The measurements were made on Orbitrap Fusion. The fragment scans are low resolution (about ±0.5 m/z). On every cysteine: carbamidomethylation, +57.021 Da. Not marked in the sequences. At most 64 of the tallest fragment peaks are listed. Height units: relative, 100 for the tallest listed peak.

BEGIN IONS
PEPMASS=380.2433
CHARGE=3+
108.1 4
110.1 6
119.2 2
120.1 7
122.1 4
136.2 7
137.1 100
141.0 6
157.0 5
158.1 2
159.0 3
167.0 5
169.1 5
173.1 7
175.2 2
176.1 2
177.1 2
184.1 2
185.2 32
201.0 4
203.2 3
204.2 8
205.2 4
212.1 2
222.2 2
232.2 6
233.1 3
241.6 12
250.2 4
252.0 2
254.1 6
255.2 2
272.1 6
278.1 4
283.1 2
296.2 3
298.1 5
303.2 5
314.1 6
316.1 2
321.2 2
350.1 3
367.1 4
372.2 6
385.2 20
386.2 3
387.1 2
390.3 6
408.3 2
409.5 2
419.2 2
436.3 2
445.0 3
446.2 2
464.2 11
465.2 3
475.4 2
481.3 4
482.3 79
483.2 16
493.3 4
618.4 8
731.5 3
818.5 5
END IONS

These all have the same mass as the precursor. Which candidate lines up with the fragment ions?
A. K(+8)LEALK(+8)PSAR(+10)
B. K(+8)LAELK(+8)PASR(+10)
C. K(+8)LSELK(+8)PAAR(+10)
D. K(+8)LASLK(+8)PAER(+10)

D, i.e. K(+8)LASLK(+8)PAER(+10). For the b and y ions, the match counts are 4 for A, 9 for B, 4 for C and 14 for D.

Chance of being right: 99%
Peak identities: {"185.2": "y(1)", "222.2": "a(2)", "232.2": "b(2)-H2O", "241.6": "y(4)++", "250.2": "b(2)", "296.2": "y(2)-H2O", "303.2": "b(3)-H2O", "314.1": "y(2)", "321.2": "b(3)", "385.2": "y(3)", "386.2": "y(3) iso1", "390.3": "b(4)-H2O", "408.3": "b(4)", "464.2": "y(4)-H2O", "482.3": "y(4)", "483.2": "y(4) iso1", "618.4": "y(5)", "731.5": "y(6)", "818.5": "y(7)"}